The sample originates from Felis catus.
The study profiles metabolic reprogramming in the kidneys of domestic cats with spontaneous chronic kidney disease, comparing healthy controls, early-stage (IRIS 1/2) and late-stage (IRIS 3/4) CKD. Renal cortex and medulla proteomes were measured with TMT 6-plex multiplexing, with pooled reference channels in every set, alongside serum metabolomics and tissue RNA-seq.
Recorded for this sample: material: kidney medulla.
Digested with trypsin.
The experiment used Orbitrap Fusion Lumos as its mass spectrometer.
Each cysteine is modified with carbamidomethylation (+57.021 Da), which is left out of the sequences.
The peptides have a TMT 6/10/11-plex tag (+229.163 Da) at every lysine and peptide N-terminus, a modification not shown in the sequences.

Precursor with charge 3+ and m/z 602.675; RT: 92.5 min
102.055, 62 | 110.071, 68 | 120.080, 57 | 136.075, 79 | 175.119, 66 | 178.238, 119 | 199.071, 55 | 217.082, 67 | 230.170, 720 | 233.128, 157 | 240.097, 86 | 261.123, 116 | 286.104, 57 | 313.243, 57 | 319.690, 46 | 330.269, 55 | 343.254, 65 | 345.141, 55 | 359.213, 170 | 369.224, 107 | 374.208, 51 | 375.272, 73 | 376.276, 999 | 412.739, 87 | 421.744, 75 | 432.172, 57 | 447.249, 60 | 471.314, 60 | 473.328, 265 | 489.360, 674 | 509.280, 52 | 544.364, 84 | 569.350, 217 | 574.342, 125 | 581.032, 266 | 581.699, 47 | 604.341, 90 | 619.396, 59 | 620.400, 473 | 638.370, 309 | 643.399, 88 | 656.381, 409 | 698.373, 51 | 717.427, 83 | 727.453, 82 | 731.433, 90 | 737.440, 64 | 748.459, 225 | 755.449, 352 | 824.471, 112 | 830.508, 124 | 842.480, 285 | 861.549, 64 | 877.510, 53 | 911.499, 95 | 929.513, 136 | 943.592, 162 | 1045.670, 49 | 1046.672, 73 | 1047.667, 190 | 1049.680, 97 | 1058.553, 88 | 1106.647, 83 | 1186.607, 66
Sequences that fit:
  EPISVSSEQMLK (0.99)
Chemical formula: C73[13C]8H138N16[15N]2O25S | Intensity explained: 62% | Protein: Carbonic anhydrase (CA2, A0ABI7XXQ5) | Protein's organism: Felis catus | Order not fixed by the main ion series: P2-I3
Peaks accounted for: 102.06 is immonium E; 199.07 is int SE-H2O; 217.08 is int SE; 230.17 is tag ion; 345.14 is int SEQ; 359.21 is b1; 376.28 is y1; 432.17 is int SSEQ; 489.36 is y2; 569.35 is b3; 620.40 is y3; 638.37 is b4-H2O; 656.38 is b4; 727.45 is a5; 731.43 is y4-NH3; 737.44 is b5-H2O; 748.46 is y4; 755.45 is b5; 824.47 is b6-H2O; 842.48 is b6; 911.50 is b7-H2O; 929.51 is b7; 1058.55 is b8; 1186.61 is b9